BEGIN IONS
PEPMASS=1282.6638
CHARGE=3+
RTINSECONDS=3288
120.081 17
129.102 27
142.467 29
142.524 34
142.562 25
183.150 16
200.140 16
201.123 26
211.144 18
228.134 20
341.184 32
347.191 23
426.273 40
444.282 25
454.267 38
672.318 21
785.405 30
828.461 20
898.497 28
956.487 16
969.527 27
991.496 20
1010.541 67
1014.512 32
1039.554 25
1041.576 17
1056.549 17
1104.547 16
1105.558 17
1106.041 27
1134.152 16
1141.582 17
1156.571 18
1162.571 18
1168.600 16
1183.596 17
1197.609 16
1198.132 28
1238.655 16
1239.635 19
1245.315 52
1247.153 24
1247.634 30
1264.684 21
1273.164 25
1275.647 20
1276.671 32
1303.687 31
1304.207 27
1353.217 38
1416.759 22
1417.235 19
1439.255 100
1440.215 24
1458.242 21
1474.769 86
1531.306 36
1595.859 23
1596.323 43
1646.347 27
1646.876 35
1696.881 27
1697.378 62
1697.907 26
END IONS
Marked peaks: 129.102 -> y1-H2O; 183.150 -> a2; 201.123 -> VT internal; 211.144 -> b2; 341.184 -> PSGV internal; 347.191 -> y3; 426.273 -> a5; 454.267 -> b5; 785.405 -> b8; 898.497 -> b9; 969.527 -> b10; 991.496 -> y20²⁺; 1014.512 -> y10; 1105.558 -> y22²⁺; 1141.582 -> b12; 1156.571 -> y12; 1197.609 -> y24²⁺; 1238.655 -> y25-NH3²⁺; 1247.153 -> y25²⁺; 1276.671 -> precursor-H2O³⁺; 1303.687 -> y26²⁺; 1353.217 -> y27²⁺; 1416.759 -> b29²⁺; 1439.255 -> y29²⁺; 1474.769 -> y30²⁺; 1531.306 -> y31²⁺; 1646.347 -> y33²⁺; 1696.881 -> y34²⁺; 1697.378 -> y34²⁺+i
Peptide call: LPSGVTTELAGDVIVAIVEAPRVSGEEAAPAAEEAVAEK, 90%
Modified residues: none
Elemental formula: C167H277N43O60
Calculated mass: 3844.9946 Da
Mass error: -6.5 ppm
Explained intensity: 51%
Cleavages seen: 15 of 38
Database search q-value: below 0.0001
Organism: Akkermansia muciniphila
Precursor neutral mass: 3844.970 Da
Residues the ladder does not order: L1-P2, S3-V5, T7-E8, G11-D12, A16-I17, V18-E19, A20-E27, P30-V36, A37-K39

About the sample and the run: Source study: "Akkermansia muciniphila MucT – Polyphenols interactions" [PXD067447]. The sample was obtained from Akkermansia muciniphila ATCC BAA-835. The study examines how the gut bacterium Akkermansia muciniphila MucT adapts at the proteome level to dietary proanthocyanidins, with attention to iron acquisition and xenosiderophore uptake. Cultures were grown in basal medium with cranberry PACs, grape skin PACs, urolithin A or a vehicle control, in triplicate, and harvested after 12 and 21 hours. Experimental condition: strain: MucT (ATCC BAA-835); material: cells; medium: basal medium; treatment: vehicle control; time: 21 h. Digested with trypsin. Acquired on Orbitrap Exploris 480 with HCD.